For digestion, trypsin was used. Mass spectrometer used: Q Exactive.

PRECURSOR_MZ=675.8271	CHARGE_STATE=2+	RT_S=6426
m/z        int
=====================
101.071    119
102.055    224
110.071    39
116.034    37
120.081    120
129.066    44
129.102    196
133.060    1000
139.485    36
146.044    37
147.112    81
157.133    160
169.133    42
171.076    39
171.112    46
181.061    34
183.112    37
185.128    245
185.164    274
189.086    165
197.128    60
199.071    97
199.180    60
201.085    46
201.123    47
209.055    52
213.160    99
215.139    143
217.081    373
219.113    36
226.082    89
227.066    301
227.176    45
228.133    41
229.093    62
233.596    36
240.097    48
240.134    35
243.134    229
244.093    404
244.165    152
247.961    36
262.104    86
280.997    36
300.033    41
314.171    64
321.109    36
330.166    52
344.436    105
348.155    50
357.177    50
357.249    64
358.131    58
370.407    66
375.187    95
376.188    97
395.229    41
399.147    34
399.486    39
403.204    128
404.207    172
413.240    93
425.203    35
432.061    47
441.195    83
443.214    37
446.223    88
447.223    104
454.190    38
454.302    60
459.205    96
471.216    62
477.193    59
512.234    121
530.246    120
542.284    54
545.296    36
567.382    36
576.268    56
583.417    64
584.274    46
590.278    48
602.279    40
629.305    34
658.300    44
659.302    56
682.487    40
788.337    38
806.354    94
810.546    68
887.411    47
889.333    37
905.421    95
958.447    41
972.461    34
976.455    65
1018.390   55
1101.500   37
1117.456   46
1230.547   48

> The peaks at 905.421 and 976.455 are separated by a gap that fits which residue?
Delta = 71.034; match: alanine (A) (residue mass 71.037).

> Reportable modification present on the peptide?
No modification to report.

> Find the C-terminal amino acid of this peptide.
Asparagine (N).

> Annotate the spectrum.
133.060 y1 +N | 262.104 y2 +E | 375.187 y3 +L | 446.223 y4 +A | 545.296 y5 +V | 217.081 b2 +SE | 330.166 b3 +L | 459.205 b4 +E | 530.246 b5 +A | 806.354 b7 +FE | 905.421 b8 +V | 976.455 b9 +A | 116.034 y1-NH3 | 244.093 y2-H2O | 357.177 y3-H2O | 199.071 b2-H2O | 441.195 b4-H2O | 512.234 b5-H2O | 659.302 b6-H2O | 788.337 b7-H2O | 887.411 b8-H2O | 958.447 b9-H2O | 189.086 a2 | 314.171 internal LEA | 348.155 internal EAF | 376.188 internal FEV | 413.240 internal EVAL | 443.214 internal ELEA | 447.223 internal AFEV | 477.193 internal EAFE | 102.055 immonium E | 120.081 immonium F

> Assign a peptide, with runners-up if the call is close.
1) SELEAFEVALEN [very high]

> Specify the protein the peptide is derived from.
Small ribosomal subunit protein uS7 (rpsG, P66607, Escherichia coli), residues 57 to 68.